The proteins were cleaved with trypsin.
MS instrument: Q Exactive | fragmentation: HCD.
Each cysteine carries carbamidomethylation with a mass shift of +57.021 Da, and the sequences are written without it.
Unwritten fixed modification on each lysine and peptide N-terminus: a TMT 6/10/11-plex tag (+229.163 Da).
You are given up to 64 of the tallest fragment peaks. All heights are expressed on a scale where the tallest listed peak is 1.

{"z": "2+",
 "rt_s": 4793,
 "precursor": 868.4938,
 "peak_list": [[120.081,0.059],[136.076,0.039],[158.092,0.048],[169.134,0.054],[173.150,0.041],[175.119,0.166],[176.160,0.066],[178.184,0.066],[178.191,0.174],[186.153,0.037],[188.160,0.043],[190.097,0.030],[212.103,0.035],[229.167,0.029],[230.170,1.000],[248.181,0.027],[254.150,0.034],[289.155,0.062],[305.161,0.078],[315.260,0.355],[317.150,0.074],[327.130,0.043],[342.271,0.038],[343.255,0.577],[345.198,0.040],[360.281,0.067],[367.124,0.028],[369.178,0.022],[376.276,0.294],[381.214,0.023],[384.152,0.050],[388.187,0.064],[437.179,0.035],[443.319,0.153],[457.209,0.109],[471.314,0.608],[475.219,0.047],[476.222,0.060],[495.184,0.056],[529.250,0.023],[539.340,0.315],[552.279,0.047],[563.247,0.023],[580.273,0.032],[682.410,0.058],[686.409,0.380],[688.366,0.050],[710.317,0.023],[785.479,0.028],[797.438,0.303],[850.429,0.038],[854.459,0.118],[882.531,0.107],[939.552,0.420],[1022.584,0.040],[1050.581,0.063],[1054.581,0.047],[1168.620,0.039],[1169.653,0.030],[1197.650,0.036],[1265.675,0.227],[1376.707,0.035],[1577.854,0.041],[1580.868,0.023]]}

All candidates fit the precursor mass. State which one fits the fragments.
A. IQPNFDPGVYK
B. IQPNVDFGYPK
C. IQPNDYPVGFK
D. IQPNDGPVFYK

D, i.e. IQPNDGPVFYK.

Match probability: 0.99
Annotation:
  120.081 imm. F
  136.076 imm. Y
  212.103 int(PN)
  230.170 whole tag
  254.150 int(GPV)
  315.260 a1
  327.130 int(PND)
  343.255 b1
  369.178 int(DGPV)
  376.276 y1
  384.152 int(PNDG)
  443.319 a2
  471.314 b2
  539.340 y2
  580.273 int(PNDGPV)
  682.410 b4
  686.409 y3
  688.366 y10-18(2+)
  785.479 y4
  797.438 b5
  854.459 b6
  882.531 y5
  939.552 y6
  1022.584 a8
  1050.581 b8
  1054.581 y7
  1168.620 y8
  1169.653 a9
  1197.650 b9
  1265.675 y9
  1376.707 y10-17